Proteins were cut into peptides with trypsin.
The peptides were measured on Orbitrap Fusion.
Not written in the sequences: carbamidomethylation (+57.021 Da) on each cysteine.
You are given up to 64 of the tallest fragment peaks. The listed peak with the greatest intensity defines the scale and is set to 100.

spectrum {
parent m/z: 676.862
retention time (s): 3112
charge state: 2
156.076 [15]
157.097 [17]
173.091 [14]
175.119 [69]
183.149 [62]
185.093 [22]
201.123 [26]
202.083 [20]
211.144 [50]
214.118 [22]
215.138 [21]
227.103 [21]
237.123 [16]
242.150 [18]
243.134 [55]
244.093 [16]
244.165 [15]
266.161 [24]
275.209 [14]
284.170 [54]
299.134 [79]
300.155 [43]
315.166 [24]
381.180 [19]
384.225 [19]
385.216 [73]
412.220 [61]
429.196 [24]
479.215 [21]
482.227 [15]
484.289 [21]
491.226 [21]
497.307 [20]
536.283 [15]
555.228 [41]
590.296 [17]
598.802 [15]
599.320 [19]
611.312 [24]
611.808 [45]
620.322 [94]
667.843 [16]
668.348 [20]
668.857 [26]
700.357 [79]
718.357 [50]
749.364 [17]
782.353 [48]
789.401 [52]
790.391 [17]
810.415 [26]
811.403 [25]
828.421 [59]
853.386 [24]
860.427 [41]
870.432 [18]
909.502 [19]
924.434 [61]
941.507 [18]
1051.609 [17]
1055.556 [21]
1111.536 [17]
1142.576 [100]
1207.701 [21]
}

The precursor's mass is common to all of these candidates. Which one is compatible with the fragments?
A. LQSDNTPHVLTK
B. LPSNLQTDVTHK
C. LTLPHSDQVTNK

Candidate B. How many b and y ions match? 3 for A, 12 for B and 2 for C.

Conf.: very strong
Interpreted peaks: int(PS-CO) at 157.10 | a2 at 183.15 | int(PS) at 185.09 | int(VT) at 201.12 | int(SN) at 202.08 | b2 at 211.14 | int(LQ) at 242.15 | y2-H2O at 266.16 | y2 at 284.17 | int(PSN) at 299.13 | int(SNL) at 315.17 | a4 at 384.23 | y3 at 385.22 | b4 at 412.22 | y4 at 484.29 | y5 at 599.32 | y11-H2O^2 at 611.31 | y11-NH3^2 at 611.81 | y11^2 at 620.32 | prec-NH3^2 at 668.35 | y6 at 700.36 | y7-H2O at 810.42 | y7-NH3 at 811.40 | y7 at 828.42 | y8 at 941.51 | y9 at 1055.56 | y10 at 1142.58